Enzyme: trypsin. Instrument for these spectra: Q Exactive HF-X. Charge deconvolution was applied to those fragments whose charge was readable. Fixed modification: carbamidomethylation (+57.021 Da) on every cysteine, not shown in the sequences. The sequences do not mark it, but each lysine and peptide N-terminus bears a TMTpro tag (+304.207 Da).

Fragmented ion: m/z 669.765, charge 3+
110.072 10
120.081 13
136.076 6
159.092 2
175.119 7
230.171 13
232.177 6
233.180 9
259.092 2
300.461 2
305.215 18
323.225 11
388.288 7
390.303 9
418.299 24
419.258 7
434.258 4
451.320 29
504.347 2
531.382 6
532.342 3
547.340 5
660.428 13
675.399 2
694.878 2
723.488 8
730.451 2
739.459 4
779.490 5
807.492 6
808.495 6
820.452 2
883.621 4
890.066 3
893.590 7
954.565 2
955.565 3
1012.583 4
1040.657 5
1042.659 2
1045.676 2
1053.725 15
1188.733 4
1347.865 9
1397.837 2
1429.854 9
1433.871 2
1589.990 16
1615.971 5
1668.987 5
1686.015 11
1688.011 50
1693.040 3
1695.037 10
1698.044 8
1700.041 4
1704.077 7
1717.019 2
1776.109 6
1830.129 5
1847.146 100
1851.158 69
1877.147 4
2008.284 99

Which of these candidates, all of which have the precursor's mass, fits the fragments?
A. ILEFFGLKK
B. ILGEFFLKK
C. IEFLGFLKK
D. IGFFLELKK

Answer A: ILEFFGLKK. b and y ions matched in the spectrum: 10 for A, 5 for B, 6 for C and 4 for D.

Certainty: 0.99
Explained peaks: 120.081 [immonium F]; 305.215 [intact tag]; 390.303 [a1]; 418.299 [b1]; 451.320 [y1]; 531.382 [b2]; 660.428 [b3]; 730.451 [y7-NH3++]; 807.492 [b4]; 883.621 [y2]; 954.565 [b5]; 1053.725 [y4]; 1347.865 [y6]; 1589.990 [y8]